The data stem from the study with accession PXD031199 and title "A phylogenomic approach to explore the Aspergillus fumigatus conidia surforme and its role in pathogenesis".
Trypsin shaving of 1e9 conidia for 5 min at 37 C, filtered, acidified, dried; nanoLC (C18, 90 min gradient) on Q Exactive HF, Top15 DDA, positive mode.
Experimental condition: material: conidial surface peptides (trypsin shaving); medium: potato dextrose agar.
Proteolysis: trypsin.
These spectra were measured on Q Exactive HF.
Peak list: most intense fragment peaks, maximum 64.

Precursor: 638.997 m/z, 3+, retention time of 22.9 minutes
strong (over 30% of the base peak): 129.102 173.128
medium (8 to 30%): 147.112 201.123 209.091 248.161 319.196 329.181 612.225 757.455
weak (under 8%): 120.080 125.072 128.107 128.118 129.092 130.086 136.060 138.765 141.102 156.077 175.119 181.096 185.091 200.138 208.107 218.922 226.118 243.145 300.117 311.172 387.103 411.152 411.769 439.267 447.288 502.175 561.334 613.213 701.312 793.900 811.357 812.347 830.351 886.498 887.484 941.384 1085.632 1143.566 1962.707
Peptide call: TVQPSDSDAKEPVNKATK
Certainty: 99%
Modified residues: none; Molecular formula: C80H135N23O31; Calculated monoisotopic mass: 1913.9694 Da; Bond coverage: 10 of 17; Neutral mass: 1913.969 Da; Order not shown by the fragments: T1-V2, P4-D8, A9-K10, P12-V13
Ions assigned:
129.102  y1-H2O
130.086  y1-NH3
147.112  y1
173.128  a2
185.091  internal PS
200.138  internal AK
201.123  b2
226.118  internal QP
243.145  internal NK
248.161  y2
300.117  internal PSD
311.172  b3-H2O
319.196  y3
329.181  b3
439.267  internal PVNK
447.288  y4
502.175  internal PSDSD
561.334  y5
757.455  y7
793.900  y15 2+
812.347  b8-H2O
830.351  b8
886.498  y8
1085.632  y10